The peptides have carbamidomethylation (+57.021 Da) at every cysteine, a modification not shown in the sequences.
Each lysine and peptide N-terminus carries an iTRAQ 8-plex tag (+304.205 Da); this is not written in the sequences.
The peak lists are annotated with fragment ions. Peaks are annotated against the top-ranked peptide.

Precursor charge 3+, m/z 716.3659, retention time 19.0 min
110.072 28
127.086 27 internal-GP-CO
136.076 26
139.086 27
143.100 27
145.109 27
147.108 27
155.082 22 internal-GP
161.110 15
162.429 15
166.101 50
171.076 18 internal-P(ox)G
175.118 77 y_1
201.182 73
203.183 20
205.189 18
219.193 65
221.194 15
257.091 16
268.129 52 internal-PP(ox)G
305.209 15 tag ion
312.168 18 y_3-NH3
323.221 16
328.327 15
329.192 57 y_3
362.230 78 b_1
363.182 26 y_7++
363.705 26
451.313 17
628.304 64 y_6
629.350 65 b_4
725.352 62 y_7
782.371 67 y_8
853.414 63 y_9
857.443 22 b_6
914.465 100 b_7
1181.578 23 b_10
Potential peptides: {"GPP(ox)GPMGPP(ox)GLAGPP(ox)GEPGR": 0.65, "none of these": 0.35}

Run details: Sample origin: Ctenopharyngodon idella. Protein extraction, trypsin digestion, iTRAQ 8-plex labelling (119, 121), strong cation exchange fractionation into 12 fractions, C18 desalting, nano-LC-MS/MS. The sample was digested using trypsin. Instrument: Q Exactive.